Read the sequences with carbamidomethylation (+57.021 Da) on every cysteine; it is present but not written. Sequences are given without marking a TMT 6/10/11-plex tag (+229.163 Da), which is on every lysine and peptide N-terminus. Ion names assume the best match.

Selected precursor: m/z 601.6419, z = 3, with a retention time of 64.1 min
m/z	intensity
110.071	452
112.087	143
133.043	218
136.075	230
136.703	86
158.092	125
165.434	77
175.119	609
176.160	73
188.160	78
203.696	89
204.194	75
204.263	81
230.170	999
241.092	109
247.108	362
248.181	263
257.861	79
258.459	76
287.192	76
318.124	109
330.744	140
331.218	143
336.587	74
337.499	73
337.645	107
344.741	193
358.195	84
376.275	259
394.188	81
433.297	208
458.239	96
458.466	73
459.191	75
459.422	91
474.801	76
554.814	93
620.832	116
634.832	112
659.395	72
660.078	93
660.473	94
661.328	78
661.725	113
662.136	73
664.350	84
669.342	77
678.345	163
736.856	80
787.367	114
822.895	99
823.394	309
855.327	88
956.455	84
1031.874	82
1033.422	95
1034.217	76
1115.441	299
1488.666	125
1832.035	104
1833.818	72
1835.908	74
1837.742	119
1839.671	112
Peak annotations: 112.087 = immonium R-NH3; 133.043 = immonium C(cam); 136.075 = immonium Y; 158.092 = y1-NH3; 175.119 = y1; 230.170 = intact tag; 318.124 = y2-NH3; 331.218 = b1; 344.741 = b2^2+; 474.801 = b4^2+; 554.814 = b5^2+; 634.832 = b6^2+; 669.342 = b7-H2O^2+; 678.345 = b7^2+; 736.856 = y9^2+; 855.327 = y6; 1115.441 = y8
Shortlist:
1. TKPYCCSLCR: 99%
Modifications: only the fixed ones; Bond coverage: 7 of 9; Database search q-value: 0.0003; Precursor neutral mass: 1801.904 Da

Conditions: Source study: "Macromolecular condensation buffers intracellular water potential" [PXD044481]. The sample was sourced from Mus musculus. Primary mouse lung fibroblasts were adapted for two weeks to different temperatures and medium osmolarities to study proteome and phosphoproteome adaptation to changes in water potential. Ten samples (five conditions in duplicate) were TMT-labelled, pooled and fractionated. Sample conditions: material: primary lung fibroblasts; tmt channels: control, hypoosmotic, hyperosmotic, low temperature, high temperature (duplicates) mixed in one run. Proteins were cut into peptides with trypsin. Fragment spectra were generated by HCD and measured on Q Exactive.